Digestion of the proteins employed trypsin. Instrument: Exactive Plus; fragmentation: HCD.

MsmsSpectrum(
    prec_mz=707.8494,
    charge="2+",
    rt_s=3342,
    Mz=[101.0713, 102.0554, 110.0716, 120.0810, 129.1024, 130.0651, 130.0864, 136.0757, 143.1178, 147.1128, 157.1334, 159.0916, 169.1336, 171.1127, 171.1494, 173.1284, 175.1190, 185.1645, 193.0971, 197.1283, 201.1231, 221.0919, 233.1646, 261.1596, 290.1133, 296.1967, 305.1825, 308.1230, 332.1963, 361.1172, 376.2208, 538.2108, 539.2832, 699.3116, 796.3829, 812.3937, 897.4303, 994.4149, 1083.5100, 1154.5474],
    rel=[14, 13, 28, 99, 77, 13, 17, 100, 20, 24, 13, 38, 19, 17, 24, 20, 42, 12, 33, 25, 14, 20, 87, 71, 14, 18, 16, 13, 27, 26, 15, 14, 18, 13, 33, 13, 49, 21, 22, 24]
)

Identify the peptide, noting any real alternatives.
FLAWTGAEYATGK (fairly high)

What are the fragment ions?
{"imm(Y)": 136.0757, "imm(F)": 120.0810, "a2+": 233.1646, "y1-H2O+": 129.1024, "b2+": 261.1596, "y9+": 897.4303, "imm(W)": 159.0916, "y8+": 796.3829, "b3+": 332.1963, "y11+": 1154.5474, "y1+": 147.1128, "y10+": 1083.5100, "y5+": 539.2832, "y1-NH3+": 130.0864, "y3+": 305.1825, "y4+": 376.2208, "imm(E)": 102.0554}

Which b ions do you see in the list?
b2 and b3.